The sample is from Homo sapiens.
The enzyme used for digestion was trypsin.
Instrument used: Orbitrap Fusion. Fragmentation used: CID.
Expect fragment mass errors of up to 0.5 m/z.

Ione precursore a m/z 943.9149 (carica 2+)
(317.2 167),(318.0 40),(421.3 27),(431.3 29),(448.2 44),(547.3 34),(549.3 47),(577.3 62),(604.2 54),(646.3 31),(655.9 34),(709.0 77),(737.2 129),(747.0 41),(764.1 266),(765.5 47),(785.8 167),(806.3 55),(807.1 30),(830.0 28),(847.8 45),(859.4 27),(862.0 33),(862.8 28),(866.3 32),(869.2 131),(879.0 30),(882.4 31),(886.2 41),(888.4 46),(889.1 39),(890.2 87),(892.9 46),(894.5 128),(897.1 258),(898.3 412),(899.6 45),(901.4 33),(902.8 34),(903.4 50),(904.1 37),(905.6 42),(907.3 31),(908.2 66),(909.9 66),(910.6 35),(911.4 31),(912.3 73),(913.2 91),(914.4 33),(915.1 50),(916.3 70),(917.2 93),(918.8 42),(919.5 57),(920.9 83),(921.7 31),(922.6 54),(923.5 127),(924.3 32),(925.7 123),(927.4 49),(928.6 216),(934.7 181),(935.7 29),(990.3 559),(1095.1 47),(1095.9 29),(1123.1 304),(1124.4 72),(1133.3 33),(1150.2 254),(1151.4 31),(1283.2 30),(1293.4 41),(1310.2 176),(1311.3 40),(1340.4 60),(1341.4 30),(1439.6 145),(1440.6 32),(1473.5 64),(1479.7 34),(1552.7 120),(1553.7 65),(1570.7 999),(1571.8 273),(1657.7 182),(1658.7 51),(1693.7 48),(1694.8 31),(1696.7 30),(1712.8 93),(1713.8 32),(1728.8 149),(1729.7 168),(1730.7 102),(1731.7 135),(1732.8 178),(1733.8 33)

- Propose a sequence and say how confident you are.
  1. [TMT6plex]-SPYC[Carbamidomethyl]C[Carbamidomethyl]PEC[Carbamidomethyl]GVLC[Carbamidomethyl]R (99%)

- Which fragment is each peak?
  * 317.2 = b1
* 448.2 = y3
* 547.3 = y4
* 577.3 = b3
* 604.2 = y5
* 737.2 = b4
* 764.1 = y6
* 785.8 = y12++
* 869.2 = a5
* 897.1 = b5
* 934.7 = precursor-H2O++
* 990.3 = y8
* 1123.1 = b7
* 1133.3 = y9-NH3
* 1150.2 = y9
* 1310.2 = y10
* 1311.3 = y10 isotope
* 1340.4 = b9
* 1341.4 = b9 isotope
* 1439.6 = b10
* 1440.6 = b10 isotope
* 1473.5 = y11
* 1552.7 = b11
* 1553.7 = b11 isotope
* 1570.7 = y12
* 1571.8 = y12 isotope

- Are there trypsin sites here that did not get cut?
  Missed sites: 0.